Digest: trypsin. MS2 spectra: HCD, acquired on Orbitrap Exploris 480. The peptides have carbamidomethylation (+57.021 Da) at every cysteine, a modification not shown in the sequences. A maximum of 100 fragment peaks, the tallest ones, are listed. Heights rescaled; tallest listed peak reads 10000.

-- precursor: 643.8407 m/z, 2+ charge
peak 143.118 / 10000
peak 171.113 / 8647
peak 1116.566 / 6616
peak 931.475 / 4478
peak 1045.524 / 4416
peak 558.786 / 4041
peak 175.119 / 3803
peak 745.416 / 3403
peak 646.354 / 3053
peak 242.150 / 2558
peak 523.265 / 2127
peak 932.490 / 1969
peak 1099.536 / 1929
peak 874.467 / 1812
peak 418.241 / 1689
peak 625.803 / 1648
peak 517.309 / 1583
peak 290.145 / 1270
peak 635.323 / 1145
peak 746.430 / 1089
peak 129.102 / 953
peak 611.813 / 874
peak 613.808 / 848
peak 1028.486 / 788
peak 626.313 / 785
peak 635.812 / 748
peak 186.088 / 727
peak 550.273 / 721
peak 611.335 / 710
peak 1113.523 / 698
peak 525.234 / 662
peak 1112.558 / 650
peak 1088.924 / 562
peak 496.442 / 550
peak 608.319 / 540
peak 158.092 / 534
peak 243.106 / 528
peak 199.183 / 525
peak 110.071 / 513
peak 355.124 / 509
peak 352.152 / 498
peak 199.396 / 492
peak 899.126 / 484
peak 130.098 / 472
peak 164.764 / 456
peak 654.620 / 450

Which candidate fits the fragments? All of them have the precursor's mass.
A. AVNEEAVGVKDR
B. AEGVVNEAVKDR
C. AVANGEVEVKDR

It is C, AVANGEVEVKDR.

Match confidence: very strong, 99%
Assignments: a2 (143.118), y1-NH3 (158.092), b2 (171.113), y1 (175.119), int AN (186.088), b3 (242.150), int ANG (243.106), y2 (290.145), y3 (418.241), y4 (517.309), y9++ (523.265), b6-NH3 (525.234), y10-NH3++ (550.273), y10++ (558.786), y11++ (608.319), precursor-NH3++ (635.323), y5 (646.354), y6 (745.416), y7 (874.467), y8 (931.475), y9 (1045.524), y10-NH3 (1099.536), b11 (1112.558), y10 (1116.566)